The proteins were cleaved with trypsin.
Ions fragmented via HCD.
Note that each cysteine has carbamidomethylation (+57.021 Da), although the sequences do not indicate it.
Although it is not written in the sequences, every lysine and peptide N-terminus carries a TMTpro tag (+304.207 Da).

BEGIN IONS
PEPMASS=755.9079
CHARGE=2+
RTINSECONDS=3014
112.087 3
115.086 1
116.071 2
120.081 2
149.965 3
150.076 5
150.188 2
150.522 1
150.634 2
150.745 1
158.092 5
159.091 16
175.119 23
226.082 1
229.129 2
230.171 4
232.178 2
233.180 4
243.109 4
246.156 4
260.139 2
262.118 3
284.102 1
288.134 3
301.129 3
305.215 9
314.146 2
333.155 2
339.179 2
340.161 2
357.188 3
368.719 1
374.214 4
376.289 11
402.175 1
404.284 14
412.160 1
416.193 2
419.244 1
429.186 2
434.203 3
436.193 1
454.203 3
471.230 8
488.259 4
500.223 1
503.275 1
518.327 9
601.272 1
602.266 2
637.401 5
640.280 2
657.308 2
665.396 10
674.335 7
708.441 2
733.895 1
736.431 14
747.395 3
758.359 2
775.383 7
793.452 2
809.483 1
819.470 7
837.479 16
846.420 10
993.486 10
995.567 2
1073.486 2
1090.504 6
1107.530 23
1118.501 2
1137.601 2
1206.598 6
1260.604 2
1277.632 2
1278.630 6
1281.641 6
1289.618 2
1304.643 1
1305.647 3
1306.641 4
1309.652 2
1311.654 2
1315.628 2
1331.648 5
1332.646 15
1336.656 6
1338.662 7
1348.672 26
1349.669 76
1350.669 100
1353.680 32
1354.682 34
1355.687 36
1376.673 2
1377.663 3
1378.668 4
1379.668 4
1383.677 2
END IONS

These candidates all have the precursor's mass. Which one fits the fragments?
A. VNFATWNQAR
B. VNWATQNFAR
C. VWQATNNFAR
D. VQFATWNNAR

Select A (VNFATWNQAR). How many b and y ions does each candidate match? 15 for A, 6 for B, 4 for C and 4 for D.

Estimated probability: 0.99
Explained peaks:
175.119,y1
1107.530,y9
837.479,b5
159.091,imm W
404.284,b1
736.431,b4
376.289,a1
846.420,y7
665.396,b3
993.486,y8
518.327,b2
305.215,whole tag
471.230,y4-NH3
775.383,y6
674.335,y5
819.470,b5-H2O
1090.504,y9-NH3
158.092,y1-NH3
637.401,a3
246.156,y2
488.259,y4
374.214,y3
357.188,y3-NH3
112.087,imm R-NH3
747.395,parent-NH3^2+
434.203,int(NFAT)
1137.601,b7
333.155,int(NFA)
657.308,y5-NH3
120.081,imm F
229.129,y2-NH3
314.146,int(NQA)
758.359,y6-NH3
429.186,int(WNQ)
809.483,a5
500.223,int(WNQA)
402.175,int(TWN)